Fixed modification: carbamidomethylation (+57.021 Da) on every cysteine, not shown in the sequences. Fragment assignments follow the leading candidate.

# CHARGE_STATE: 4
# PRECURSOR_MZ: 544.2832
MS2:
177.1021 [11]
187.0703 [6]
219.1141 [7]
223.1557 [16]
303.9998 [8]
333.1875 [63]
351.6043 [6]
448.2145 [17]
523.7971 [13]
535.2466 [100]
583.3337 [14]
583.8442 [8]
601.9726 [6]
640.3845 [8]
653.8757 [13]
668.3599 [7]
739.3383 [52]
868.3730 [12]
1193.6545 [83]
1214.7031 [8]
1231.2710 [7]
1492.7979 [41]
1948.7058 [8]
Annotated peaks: 333.1875 y3 +GTR; 448.2145 y4 +D; 535.2466 y5 +S; 739.3383 y7 +GF; 868.3730 y8 +E; 523.7971 b9^2+; 1193.6545 b10 +F; 653.8757 b11^2+ +L; 1492.7979 b13 +EG; 187.0703 internal EG
Leading candidate: RELGRHPSIFLEGFSDGTR
Confidence in the match: good
Modifications: none; Chemical formula: C95H148N30O29; Precursor mass error: +0.4 ppm; Share of listed intensity explained: 78%; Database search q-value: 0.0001; Measured neutral mass: 2173.104 Da

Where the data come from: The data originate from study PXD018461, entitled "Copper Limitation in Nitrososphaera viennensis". Sample: Nitrososphaera viennensis EN76. Experimental condition: strain: EN76; material: cells; treatment: copper limitation (TETA chelator); time: 13 days; extract: TRIzol protein extract. Peptides were generated by digestion with trypsin. The measurements were made on Q Exactive Plus. The software merged each recognised isotope cluster into one peak at charge 1.